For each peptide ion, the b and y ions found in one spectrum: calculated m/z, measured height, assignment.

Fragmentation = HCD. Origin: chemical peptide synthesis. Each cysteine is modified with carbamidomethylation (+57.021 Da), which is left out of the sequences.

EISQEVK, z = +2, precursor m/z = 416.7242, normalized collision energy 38
147.1128(10000) <y1>
243.1339(400) <b2>
246.1812(6001) <y2>
375.2238(1700) <y3>
503.2824(700) <y4>
590.3144(7500) <y5>
703.3985(300) <y6>

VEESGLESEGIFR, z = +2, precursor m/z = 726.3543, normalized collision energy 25
175.1190(900) <y1>
229.1183(10000) <b2>
322.1874(2900) <y2>
358.1609(3601) <b3>
435.2714(500) <y3>
445.1929(1500) <b4>
492.2929(2800) <y4>
502.2144(900) <b5>
504.2614(100) <y9^2>
547.7775(300) <y10^2>
612.2988(2600) <y11^2>
615.2985(1899) <b6>
621.3355(1801) <y5>
676.8201(1100) <y12^2>
708.3675(7402) <y6>
744.3410(1100) <b7>
831.3730(300) <b8>
837.4101(8101) <y7>
950.4942(2400) <y8>
960.4156(300) <b9>
1007.5156(4800) <y9>
1017.4371(200) <b10>
1094.5476(6299) <y10>
1130.5211(300) <b11>
1223.5902(5898) <y11>
1277.5896(100) <b12>
1352.6328(500) <y12>

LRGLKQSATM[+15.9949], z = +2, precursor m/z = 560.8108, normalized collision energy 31
166.0532(10000) <y1>
267.1009(9702) <y2>
270.1924(600) <b2>
338.1380(1300) <y3>
425.1701(1801) <y4>
427.7640(1899) <b8^2>
440.2980(1500) <b4>
478.2878(4399) <b9^2>
568.3929(3401) <b5>
681.3236(600) <y6>
696.4515(3301) <b6>
783.4835(1400) <b7>
851.4291(1100) <y8>
854.5207(6099) <b8>

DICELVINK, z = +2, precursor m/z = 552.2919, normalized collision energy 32
147.1128(1400) <y1>
229.1183(2500) <b2>
261.1557(4700) <y2>
374.2398(4900) <y3>
389.1489(800) <b3>
438.2364(2500) <y7^2>
473.3082(3101) <y4>
518.1915(1300) <b4>
586.3923(4099) <y5>
631.2756(600) <b5>
715.4349(3401) <y6>
730.3440(400) <b6>
875.4655(10000) <y7>